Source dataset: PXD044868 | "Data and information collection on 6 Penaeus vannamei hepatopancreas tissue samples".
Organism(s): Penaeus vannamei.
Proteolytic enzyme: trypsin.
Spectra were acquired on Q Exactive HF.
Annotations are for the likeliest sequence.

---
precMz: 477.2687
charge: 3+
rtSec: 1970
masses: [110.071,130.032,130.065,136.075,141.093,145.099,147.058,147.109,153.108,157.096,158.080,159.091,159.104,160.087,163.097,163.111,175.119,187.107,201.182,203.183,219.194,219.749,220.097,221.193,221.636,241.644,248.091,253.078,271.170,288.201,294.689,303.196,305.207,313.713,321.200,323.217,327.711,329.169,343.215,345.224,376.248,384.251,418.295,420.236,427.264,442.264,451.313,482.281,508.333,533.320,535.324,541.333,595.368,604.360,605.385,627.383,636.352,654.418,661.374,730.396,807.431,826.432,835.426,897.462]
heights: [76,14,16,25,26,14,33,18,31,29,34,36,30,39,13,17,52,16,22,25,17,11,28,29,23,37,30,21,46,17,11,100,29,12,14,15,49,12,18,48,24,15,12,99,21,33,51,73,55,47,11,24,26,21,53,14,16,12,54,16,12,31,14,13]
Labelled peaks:
* 110.071 = immonium H
* 175.119 = y1
* 241.644 = y4^2+
* 288.201 = y2
* 345.224 = y3
* 420.236 = b1
* 482.281 = y4
* 533.320 = b2
* 595.368 = y5
* 604.360 = b3
* 661.374 = b4
* 807.431 = a5
* 826.432 = y7
* 835.426 = b5
* 897.462 = y8
Top candidate: (itraq8)-DLAGC(pam)IHGIR
Reliability: probable
Alternatives: none
PTMs: an iTRAQ 8-plex tag on the N-terminus and propionamide on C5 | Precursor mass error: +2.0 ppm | Share of listed intensity explained: 33% | Protein's organism: Penaeus vannamei